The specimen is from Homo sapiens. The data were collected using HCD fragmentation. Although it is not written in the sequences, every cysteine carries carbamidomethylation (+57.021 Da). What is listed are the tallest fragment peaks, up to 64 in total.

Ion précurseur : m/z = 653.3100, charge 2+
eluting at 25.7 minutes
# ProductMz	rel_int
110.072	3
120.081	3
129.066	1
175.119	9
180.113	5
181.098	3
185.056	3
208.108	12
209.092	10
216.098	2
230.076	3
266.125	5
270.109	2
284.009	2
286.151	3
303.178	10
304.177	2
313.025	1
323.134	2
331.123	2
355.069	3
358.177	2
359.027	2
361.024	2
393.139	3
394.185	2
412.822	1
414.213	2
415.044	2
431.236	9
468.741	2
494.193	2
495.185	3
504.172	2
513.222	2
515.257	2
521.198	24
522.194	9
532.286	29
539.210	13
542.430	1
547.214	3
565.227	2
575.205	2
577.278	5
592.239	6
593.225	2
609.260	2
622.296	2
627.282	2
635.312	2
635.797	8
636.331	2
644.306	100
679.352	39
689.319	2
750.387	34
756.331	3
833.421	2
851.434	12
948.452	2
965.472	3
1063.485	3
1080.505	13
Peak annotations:
| m/z | ion |
|---|---|
| 175.119 | y1 |
| 303.178 | y2 |
| 431.236 | y3 |
| 532.286 | y4 |
| 679.352 | y5 |
| 750.387 | y6 |
| 851.434 | y7 |
| 965.472 | y8 |
| 1080.505 | y9 |
| 286.151 | y2-17 |
| 414.213 | y3-17 |
| 515.257 | y4-17 |
| 833.421 | y7-18 |
| 948.452 | y8-17 |
| 1063.485 | y9-17 |
| 208.108 | b2-18 |
| 209.092 | b2-17 |
| 323.134 | b3-18 |
| 539.210 | b5-17 |
| 609.260 | b6-18 |
| 756.331 | b7-18 |
| 644.306 | p-18^2+ |
| 216.098 | internal NT |
| 230.076 | internal DN |
| 331.123 | internal DNT |
| 120.081 | imm. F |
Best match: QPDNTAFTQQR
Match probability: 90%
Modified residues: none | Chemical formula: C54H84N18O20 | Organism: Homo sapiens | Precursor neutral mass: 1304.605 Da | Order taken from the database: Q1-P2